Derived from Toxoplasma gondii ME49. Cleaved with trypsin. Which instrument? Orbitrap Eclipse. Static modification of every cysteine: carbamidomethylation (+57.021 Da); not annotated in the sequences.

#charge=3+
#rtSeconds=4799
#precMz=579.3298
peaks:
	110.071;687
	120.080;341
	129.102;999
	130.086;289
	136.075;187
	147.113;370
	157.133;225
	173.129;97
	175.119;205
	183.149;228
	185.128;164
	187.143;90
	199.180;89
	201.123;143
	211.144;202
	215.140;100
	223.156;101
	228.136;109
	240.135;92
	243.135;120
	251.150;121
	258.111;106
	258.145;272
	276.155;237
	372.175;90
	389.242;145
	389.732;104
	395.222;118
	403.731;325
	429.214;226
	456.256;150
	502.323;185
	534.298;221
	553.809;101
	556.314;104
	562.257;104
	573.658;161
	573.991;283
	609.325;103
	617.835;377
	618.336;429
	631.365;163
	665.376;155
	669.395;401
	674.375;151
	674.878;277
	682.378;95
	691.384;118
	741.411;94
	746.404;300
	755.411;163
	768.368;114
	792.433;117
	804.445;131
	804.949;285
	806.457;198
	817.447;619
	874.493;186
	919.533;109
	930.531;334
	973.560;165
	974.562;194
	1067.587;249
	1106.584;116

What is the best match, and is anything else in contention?
KVQEAIHLWELLEK, almost certain, 99%

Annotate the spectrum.
110.07 -> H immonium, 129.10 -> y1-H2O, 130.09 -> y1-NH3, 147.11 -> y1, 157.13 -> AI-CO internal, 185.13 -> AI internal, 211.14 -> b2-NH3, 215.14 -> EL-CO internal, 223.16 -> IH-CO internal, 228.14 -> VQ internal, 243.14 -> EL internal, 251.15 -> IH internal, 258.11 -> QE internal, 258.15 -> y2-H2O, 276.16 -> y2, 389.24 -> y3, 395.22 -> b7-NH3²⁺, 403.73 -> b7²⁺, 429.21 -> LWE internal, 502.32 -> y4, 534.30 -> y8²⁺, 556.31 -> b5, 573.66 -> prec-NH3³⁺, 573.99 -> prec-NH3³⁺ isotope, 609.33 -> b10-NH3²⁺, 617.84 -> b10²⁺, 618.34 -> b10²⁺ isotope, 631.37 -> y5, 665.38 -> b11-H2O²⁺, 669.40 -> b6, 674.38 -> b11²⁺, 682.38 -> y11-NH3²⁺, 746.40 -> y12-NH3²⁺, 804.45 -> y13²⁺, 806.46 -> b7, 817.45 -> y6, 919.53 -> b8, 930.53 -> y7, 1067.59 -> y8

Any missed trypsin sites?
Cleavage was missed after K1, for a total of 1.

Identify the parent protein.
Eukaryotic translation initiation factor 3 subunit K (TGME49_262040, A0A125YTI0), residues 106 to 119.